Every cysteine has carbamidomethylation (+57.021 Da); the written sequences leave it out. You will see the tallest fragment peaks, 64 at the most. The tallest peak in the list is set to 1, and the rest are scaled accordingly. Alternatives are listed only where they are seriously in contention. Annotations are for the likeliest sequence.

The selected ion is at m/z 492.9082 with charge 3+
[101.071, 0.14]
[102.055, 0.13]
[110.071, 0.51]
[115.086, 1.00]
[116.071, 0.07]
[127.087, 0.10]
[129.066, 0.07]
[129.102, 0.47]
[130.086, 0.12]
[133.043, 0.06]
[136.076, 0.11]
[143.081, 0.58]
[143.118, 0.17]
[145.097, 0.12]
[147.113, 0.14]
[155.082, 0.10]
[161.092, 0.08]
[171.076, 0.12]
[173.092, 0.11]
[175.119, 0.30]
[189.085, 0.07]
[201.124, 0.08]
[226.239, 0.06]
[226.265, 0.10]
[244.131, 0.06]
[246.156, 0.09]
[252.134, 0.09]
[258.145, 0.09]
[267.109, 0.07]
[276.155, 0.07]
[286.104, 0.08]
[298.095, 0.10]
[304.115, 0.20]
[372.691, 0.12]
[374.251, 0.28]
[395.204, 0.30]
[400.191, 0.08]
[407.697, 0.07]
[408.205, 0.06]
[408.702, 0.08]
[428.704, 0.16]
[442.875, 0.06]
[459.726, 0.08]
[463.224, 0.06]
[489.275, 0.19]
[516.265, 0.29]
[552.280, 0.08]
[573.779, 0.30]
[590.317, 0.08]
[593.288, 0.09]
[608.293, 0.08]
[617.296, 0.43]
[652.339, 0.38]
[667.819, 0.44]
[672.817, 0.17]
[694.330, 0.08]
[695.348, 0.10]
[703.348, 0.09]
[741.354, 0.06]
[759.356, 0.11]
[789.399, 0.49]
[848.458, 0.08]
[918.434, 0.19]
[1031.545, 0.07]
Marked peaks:
102.055  imm(E)
110.071  imm(H)
115.086  a2
136.076  imm(Y)
143.081  b2
145.097  int AT-CO
155.082  int AT-H2O
161.092  int TS-CO
171.076  int TS-H2O
173.092  int AT
175.119  y1
189.085  int TS
244.131  b3
246.156  y2
267.109  int EH
286.104  int TSD-H2O
304.115  int TSD
374.251  y3
395.204  y6++
459.726  y7++
489.275  y4
516.265  y8++
573.779  y9++
608.293  y10-H2O++
617.296  y10++
652.339  y5
667.819  y11++
694.330  y12-H2O++
789.399  y6
918.434  y7
Possible peptides:
- AATSDLEHYDKAR (0.99)
Mods: none; Formula: C62H97N19O23; Calculated monoisotopic mass: 1475.7005 Da; Error: +1.6 ppm; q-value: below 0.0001; Precursor neutral mass: 1475.703 Da

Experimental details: Digestion: trypsin. The experiment used Orbitrap Exploris 480 as its mass spectrometer.